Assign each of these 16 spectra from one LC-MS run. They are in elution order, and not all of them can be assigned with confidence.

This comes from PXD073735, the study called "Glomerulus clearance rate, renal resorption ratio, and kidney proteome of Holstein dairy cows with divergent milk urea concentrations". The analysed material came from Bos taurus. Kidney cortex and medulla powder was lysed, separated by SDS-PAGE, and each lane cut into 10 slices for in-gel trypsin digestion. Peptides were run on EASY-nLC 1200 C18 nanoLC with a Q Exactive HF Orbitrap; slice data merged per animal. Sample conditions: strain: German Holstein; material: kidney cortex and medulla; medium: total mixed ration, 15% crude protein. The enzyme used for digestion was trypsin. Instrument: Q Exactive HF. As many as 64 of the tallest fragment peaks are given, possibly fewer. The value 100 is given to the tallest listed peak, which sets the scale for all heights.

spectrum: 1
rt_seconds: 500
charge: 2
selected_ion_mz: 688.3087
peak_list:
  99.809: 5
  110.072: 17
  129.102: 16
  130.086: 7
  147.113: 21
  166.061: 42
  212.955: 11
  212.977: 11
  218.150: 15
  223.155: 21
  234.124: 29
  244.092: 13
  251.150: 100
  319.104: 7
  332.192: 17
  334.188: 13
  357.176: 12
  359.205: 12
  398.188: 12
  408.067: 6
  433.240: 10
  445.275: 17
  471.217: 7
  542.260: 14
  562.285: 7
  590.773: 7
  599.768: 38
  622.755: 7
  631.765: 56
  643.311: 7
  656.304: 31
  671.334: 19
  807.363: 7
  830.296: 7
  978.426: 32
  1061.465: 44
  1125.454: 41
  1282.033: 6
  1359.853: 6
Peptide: IHM[+15.9949]GNC[+71.0371]AENTAK
Probability correct: 99%
Alternative assignments: none
Mods: oxidation on M3 and propionamide on C6; Mass error: +0.6 ppm; Share of listed intensity explained: 69%; Protein: Acetyl-CoA acetyltransferase, mitochondrial (ACAT1, Q29RZ0)
Interpreted peaks: [(110.072, "immonium H"), (129.102, "y1-H2O"), (130.086, "y1-NH3"), (147.113, "y1"), (218.150, "y2"), (223.155, "a2"), (244.092, "int EN"), (251.150, "b2"), (319.104, "int M[+15.9949]GN"), (334.188, "b3-CH4SO"), (398.188, "b3"), (433.240, "y4"), (562.285, "y5"), (599.768, "y11-CH4SO 2+"), (622.755, "y11-H2O 2+"), (631.765, "y11 2+"), (656.304, "p-CH4SO 2+"), (807.363, "y7"), (978.426, "y9"), (1061.465, "y10-CH4SO"), (1125.454, "y10")]

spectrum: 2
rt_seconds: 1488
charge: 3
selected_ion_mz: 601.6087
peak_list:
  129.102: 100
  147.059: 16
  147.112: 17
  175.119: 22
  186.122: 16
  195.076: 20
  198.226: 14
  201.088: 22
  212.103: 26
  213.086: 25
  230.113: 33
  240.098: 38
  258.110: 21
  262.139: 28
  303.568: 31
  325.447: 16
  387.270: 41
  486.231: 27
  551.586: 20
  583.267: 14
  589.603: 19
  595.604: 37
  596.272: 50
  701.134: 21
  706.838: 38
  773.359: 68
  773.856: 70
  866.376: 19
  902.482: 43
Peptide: unknown

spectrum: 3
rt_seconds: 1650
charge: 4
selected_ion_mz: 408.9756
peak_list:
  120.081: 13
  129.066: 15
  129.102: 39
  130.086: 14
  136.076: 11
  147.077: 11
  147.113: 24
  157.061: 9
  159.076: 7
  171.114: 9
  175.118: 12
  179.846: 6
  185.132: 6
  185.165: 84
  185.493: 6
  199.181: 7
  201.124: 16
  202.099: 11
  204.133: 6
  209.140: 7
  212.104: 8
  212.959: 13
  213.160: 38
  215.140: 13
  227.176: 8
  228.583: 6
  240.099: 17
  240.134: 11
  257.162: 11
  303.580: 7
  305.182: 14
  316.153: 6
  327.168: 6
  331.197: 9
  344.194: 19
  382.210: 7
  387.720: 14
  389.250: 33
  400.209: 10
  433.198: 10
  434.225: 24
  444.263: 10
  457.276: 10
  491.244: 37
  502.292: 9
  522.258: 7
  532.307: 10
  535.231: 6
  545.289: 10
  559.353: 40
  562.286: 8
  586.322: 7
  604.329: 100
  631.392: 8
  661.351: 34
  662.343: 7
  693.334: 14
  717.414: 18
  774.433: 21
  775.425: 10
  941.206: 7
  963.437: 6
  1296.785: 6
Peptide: KQSLSSDIIEEQKK
Probability correct: 99%
Alternative assignments: none
Mods: none; Mass error: +0.2 ppm; Share of listed intensity explained: 25%; Protein: Ribosyldihydronicotinamide dehydrogenase [quinone] (NQO2, Q3SZT2)
Interpreted peaks: [(120.081, "b2-H2O 2+"), (129.102, "y1-H2O"), (130.086, "y1-NH3"), (147.113, "y1"), (240.134, "b2-NH3"), (257.162, "b2"), (327.168, "b3-NH3"), (344.194, "b3"), (387.720, "y6 2+"), (444.263, "y7 2+"), (457.276, "b4"), (532.307, "y4"), (545.289, "y9 2+"), (661.351, "y5"), (774.433, "y6")]

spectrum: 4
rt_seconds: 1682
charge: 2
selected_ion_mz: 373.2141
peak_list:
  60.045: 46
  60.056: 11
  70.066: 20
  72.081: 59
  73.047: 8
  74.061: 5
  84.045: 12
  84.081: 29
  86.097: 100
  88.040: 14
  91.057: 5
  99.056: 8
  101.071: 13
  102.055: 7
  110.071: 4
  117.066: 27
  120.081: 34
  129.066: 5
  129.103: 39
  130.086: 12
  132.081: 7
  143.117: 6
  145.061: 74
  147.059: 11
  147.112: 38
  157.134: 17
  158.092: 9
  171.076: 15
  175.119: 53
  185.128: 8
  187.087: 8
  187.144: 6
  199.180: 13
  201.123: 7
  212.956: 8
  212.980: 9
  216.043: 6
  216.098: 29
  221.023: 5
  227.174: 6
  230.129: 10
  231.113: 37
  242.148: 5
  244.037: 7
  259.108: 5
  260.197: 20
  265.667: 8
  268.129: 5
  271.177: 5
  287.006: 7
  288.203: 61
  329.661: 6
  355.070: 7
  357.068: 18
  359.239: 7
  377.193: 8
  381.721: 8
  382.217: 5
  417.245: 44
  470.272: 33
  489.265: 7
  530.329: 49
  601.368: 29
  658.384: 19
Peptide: SGAAPSKK
Probability correct: 50%
Alternative assignments: other (prob. 50%)
Interpreted peaks: [(60.045, "a1"), (70.066, "immonium P"), (84.081, "immonium K-NH3"), (117.066, "a2"), (129.103, "y1-H2O"), (130.086, "y1-NH3"), (145.061, "b2"), (147.112, "y1"), (216.098, "b3"), (265.667, "y5 2+"), (530.329, "y5"), (601.368, "y6"), (658.384, "y7")]

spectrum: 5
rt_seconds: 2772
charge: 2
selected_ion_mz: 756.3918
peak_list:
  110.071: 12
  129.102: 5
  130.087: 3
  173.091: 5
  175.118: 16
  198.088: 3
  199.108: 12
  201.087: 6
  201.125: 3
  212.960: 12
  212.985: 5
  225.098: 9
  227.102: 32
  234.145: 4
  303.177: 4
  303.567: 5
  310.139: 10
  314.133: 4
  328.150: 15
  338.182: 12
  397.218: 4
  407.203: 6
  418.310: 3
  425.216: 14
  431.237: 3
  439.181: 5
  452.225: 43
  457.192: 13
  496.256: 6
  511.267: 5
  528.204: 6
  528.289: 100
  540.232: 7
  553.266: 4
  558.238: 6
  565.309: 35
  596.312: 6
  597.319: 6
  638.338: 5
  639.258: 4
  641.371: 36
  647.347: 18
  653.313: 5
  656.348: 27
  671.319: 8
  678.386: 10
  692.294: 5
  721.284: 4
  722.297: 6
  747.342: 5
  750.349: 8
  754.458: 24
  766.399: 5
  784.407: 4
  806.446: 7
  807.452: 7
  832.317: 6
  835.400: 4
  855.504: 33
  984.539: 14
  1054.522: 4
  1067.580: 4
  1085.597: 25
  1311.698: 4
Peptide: EAPETETLLPQQR
Probability correct: 99%
Alternative assignments: none
Mods: none; Mass error: +4.2 ppm; Share of listed intensity explained: 57%; Protein: ATP-binding cassette sub-family C member 6 (ABCC6, G5E626)
Interpreted peaks: [(173.091, "a2"), (175.118, "y1"), (199.108, "int PE-CO"), (201.087, "b2"), (227.102, "int PE"), (303.177, "y2"), (310.139, "int PET-H2O"), (328.150, "int PET"), (431.237, "y3"), (457.192, "int PETE"), (511.267, "y4-NH3"), (528.289, "y4"), (558.238, "int PETET"), (639.258, "b6-H2O"), (641.371, "y5"), (647.347, "y11-H2O 2+"), (656.348, "y11 2+"), (754.458, "y6"), (855.504, "y7"), (984.539, "y8"), (1067.580, "y9-H2O"), (1085.597, "y9"), (1311.698, "y11")]

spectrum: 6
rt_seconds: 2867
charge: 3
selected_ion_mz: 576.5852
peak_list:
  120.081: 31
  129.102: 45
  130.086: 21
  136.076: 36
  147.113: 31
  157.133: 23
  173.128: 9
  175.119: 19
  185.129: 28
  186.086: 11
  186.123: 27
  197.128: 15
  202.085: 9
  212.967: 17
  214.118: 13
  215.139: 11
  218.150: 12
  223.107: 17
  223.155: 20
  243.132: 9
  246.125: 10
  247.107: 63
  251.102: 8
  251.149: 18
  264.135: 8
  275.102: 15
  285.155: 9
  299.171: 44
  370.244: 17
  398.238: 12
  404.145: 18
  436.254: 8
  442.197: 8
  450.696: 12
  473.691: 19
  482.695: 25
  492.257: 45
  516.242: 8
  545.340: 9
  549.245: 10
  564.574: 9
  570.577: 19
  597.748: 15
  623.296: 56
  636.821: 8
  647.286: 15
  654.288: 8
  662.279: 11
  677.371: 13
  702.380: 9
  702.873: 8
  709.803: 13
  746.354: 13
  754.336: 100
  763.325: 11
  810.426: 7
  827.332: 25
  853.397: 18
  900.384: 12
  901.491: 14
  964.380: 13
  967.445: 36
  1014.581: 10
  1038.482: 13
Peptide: QYELMVHTDM[+15.9949]DMAK
Probability correct: 60%
Alternative assignments: QYELMVHTDMDM[+15.9949]AK (prob. 25%)
These differ only in where the modification sits.
Protein: NADPH--cytochrome P450 reductase (POR, Q3SYT8)
Interpreted peaks under the best match: [(129.102, "y1-H2O"), (130.086, "y1-NH3"), (136.076, "immonium Y"), (147.113, "y1"), (218.150, "y2"), (264.135, "a2"), (275.102, "b2-NH3"), (404.145, "b3-NH3"), (450.696, "y8-CH4SO 2+"), (473.691, "y8-H2O 2+"), (482.695, "y8 2+"), (516.242, "b4-H2O"), (570.577, "p-H2O 3+"), (597.748, "y10 2+"), (647.286, "b5-H2O"), (654.288, "y11 2+"), (662.279, "y6-CH4SO"), (709.803, "y12-H2O 2+"), (746.354, "b6-H2O"), (763.325, "y7-CH4SO"), (827.332, "y7"), (900.384, "y8-CH4SO"), (964.380, "y8")]

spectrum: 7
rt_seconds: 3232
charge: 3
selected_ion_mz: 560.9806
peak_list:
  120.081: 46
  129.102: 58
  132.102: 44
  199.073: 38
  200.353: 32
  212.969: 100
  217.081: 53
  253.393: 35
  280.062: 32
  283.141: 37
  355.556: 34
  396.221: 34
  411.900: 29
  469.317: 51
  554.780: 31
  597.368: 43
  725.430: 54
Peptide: KQVLQQPGQLVDTNL
Probability correct: 90%
Alternative assignments: none
Mods: none; Mass error: -0.4 ppm; Share of listed intensity explained: 35%
Interpreted peaks: [(132.102, "y1"), (283.141, "int QPG"), (396.221, "int PGQL"), (469.317, "b4"), (597.368, "b5"), (725.430, "b6")]

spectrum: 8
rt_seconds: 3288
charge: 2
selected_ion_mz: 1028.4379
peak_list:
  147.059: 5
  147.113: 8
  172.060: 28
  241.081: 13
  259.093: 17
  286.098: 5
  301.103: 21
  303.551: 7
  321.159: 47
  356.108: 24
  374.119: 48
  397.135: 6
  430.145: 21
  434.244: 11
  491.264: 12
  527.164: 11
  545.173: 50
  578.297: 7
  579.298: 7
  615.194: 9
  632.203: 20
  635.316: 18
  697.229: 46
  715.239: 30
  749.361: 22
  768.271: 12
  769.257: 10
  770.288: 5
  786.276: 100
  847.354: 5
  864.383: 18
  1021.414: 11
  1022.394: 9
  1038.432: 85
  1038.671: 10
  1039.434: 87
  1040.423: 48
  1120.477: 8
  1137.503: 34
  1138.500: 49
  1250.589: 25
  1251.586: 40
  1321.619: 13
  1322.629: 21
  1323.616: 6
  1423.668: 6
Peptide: [+42.0106]-MEEDSTALVC[+71.0371]DNGSGLC[+71.0371]K
Probability correct: 99%
Alternative assignments: none
Mods: acetylation on the N-terminus, propionamide on C10 and propionamide on C17; Mass error: +0.9 ppm; Share of listed intensity explained: 44%; Protein: Actin alpha 2, smooth muscle (ACTA2, G8JKX4)
Interpreted peaks: [(147.113, "y1"), (321.159, "y2"), (356.108, "int EED-H2O"), (374.119, "int EED"), (434.244, "y3"), (491.264, "y4"), (578.297, "y5"), (635.316, "y6"), (749.361, "y7"), (847.354, "y8-NH3"), (864.383, "y8"), (1021.414, "y9-NH3"), (1038.432, "y9"), (1039.434, "y9 iso1"), (1120.477, "y10-NH3"), (1137.503, "y10"), (1250.589, "y11"), (1321.619, "y12")]

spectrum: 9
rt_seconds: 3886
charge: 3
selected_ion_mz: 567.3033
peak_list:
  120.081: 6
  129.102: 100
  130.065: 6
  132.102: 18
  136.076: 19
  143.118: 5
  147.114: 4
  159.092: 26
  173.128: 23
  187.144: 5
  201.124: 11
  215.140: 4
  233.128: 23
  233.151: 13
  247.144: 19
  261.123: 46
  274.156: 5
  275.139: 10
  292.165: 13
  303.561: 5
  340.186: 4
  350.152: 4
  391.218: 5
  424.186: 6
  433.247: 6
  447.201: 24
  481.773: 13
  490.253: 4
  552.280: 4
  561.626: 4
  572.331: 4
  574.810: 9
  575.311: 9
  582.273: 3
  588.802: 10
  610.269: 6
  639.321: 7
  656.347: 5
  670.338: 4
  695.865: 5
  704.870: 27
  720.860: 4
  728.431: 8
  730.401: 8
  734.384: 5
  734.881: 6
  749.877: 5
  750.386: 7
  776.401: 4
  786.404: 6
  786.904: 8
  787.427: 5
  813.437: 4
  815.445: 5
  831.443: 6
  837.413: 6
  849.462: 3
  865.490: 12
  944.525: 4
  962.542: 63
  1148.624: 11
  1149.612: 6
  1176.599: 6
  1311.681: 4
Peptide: KYPYWPHRPIETL
Probability correct: 99%
Alternative assignments: none
Mods: none; Mass error: -0.1 ppm; Share of listed intensity explained: 63%; Protein: ATP synthase peripheral stalk subunit d, mitochondrial (ATP5PD, P13620)
Interpreted peaks: [(132.102, "y1"), (136.076, "immonium Y"), (159.092, "immonium W"), (215.140, "y2-H2O"), (233.128, "int YP-CO"), (233.151, "y2"), (261.123, "int YP"), (274.156, "b2-H2O"), (275.139, "b2-NH3"), (292.165, "b2"), (340.186, "int PIE"), (350.152, "int YW"), (391.218, "int PHR"), (424.186, "int YPY"), (433.247, "y7 2+"), (447.201, "int PYW"), (481.773, "y8 2+"), (552.280, "b4"), (561.626, "p-NH3 3+"), (572.331, "y5"), (574.810, "y9 2+"), (575.311, "y9 2+ iso1"), (610.269, "int YPYW"), (656.347, "y10 2+"), (695.865, "y11-H2O 2+"), (704.870, "y11 2+"), (728.431, "y6"), (730.401, "int PHRPIE"), (734.384, "b11 2+"), (734.881, "b11 2+ iso1"), (776.401, "b12-NH3 2+"), (786.404, "y12 2+"), (786.904, "y12 2+ iso1"), (837.413, "int PYWPHR"), (865.490, "y7"), (944.525, "y8-H2O"), (962.542, "y8"), (1148.624, "y9"), (1311.681, "y10")]

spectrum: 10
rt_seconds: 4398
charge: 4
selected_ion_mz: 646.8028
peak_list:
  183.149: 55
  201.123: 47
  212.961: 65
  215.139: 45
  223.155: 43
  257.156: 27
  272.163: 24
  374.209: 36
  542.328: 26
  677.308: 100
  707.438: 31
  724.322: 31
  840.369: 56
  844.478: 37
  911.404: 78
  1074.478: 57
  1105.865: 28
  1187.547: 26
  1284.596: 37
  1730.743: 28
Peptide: SAM[+15.9949]SVQSSLVMYPIYAYGSEEQK
Probability correct: 55%
Alternative assignments: SAMSVQSSLVM[+15.9949]YPIYAYGSEEQK (prob. 35%)
These differ only in where the modification sits.
Protein: Glutaryl-CoA dehydrogenase, mitochondrial (GCDH, Q2KHZ9)
Interpreted peaks under the best match: [(201.123, "int SL"), (677.308, "y6"), (840.369, "y7"), (911.404, "y8"), (1074.478, "y9"), (1187.547, "y10"), (1284.596, "y11")]

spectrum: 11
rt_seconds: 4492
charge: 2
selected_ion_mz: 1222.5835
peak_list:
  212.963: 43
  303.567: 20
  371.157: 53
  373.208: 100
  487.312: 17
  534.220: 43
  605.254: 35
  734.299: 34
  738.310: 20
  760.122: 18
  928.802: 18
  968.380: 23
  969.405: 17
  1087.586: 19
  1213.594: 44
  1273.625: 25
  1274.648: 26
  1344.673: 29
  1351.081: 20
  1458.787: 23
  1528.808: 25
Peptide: unknown

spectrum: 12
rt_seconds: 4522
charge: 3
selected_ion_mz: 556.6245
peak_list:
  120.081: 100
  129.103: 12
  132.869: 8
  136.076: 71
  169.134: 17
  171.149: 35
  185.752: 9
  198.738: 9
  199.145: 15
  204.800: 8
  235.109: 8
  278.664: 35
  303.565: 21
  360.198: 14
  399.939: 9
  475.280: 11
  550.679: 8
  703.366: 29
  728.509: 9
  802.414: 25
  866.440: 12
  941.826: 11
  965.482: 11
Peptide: MPPYTIVYFPVQGR
Probability correct: 90%
Alternative assignments: none
Mods: none; Mass error: -1.5 ppm; Share of listed intensity explained: 52%
Interpreted peaks: [(120.081, "immonium F"), (136.076, "immonium Y"), (278.664, "y5 2+"), (360.198, "y3"), (802.414, "b7"), (965.482, "b8")]

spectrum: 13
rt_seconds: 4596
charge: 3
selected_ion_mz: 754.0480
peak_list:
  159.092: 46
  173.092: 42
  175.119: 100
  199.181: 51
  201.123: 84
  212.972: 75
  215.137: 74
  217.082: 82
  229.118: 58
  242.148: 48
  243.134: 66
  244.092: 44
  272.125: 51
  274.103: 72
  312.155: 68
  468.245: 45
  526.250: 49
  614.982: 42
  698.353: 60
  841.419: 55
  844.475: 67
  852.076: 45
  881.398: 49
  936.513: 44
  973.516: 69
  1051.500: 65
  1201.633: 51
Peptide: unknown

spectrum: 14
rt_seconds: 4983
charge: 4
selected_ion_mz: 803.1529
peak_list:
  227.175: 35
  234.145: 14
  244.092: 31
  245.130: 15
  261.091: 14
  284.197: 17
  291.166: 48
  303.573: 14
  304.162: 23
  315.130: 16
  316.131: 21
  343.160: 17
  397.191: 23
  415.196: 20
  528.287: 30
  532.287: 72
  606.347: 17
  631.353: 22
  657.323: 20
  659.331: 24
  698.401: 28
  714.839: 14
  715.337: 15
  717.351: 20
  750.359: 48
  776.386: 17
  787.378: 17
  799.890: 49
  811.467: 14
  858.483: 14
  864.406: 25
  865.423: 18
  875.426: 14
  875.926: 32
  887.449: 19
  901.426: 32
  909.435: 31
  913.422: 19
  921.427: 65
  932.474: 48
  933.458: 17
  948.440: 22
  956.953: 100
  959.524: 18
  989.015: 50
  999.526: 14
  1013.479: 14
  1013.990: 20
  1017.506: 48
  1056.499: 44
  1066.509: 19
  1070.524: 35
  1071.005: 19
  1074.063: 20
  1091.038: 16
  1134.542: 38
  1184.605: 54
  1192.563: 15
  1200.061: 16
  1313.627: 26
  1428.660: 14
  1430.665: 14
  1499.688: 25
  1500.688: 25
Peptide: LGIPMSVLMGANIANEVADEKFC[+71.0371]ETTIGSK
Probability correct: 99%
Alternative assignments: none
Mods: propionamide on C23; Mass error: +0.2 ppm; Share of listed intensity explained: 56%; Protein: Glycerol-3-phosphate dehydrogenase [NAD(+)], cytoplasmic (GPD1, Q5EA88)
Interpreted peaks: [(234.145, "y2"), (244.092, "int NE"), (245.130, "int LM"), (284.197, "b3"), (291.166, "y3"), (315.130, "int ANE"), (316.131, "int PMS"), (343.160, "int NEV"), (528.287, "int PMSVL"), (606.347, "y6"), (657.323, "y11 2+"), (698.401, "b7"), (714.839, "y12 2+"), (715.337, "y12 2+ iso1"), (750.359, "y13 2+"), (799.890, "y14 2+"), (811.467, "b8"), (864.406, "y15 2+"), (909.435, "y8"), (921.427, "y16 2+"), (948.440, "y17-NH3 2+"), (956.953, "y17 2+"), (999.526, "b10"), (1013.479, "y18 2+"), (1056.499, "y9"), (1070.524, "y19 2+"), (1134.542, "y21 2+"), (1184.605, "b12"), (1200.061, "y22 2+"), (1313.627, "y11"), (1428.660, "y12"), (1499.688, "y13"), (1500.688, "y13 iso1")]

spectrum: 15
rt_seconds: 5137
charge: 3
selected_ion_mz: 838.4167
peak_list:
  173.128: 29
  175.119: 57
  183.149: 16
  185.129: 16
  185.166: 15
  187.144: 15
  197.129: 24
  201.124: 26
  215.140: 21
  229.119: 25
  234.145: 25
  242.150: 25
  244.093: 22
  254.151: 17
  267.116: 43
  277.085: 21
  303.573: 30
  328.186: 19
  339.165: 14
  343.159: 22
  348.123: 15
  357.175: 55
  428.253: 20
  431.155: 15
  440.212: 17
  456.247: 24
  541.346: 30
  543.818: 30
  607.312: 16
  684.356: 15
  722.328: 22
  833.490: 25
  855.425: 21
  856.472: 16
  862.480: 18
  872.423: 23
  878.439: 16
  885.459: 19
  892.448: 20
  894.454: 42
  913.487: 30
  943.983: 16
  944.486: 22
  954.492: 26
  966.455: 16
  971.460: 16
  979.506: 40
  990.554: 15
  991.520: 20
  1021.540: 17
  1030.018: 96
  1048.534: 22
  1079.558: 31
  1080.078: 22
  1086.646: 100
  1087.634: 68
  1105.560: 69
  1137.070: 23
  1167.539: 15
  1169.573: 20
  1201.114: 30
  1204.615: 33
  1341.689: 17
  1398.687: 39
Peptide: none found
Several fragments fit a peptide of similar m/z: LGADVTAVEFLGHVGGVGIDMEISK [z=3] - y2 234.145, b3 242.150, b4 357.175, b5 456.247, y5 607.312, y8 892.448, y10 1048.534, y11 1105.560, y13 1341.689

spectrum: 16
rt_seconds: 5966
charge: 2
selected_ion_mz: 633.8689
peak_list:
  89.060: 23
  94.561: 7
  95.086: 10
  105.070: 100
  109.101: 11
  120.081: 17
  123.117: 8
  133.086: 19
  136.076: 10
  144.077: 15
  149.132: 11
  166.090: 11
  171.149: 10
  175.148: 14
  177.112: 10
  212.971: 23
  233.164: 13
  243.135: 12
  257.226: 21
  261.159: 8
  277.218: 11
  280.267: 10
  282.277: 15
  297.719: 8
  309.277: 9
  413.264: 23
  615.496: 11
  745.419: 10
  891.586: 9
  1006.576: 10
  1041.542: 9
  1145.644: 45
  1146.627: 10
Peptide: unknown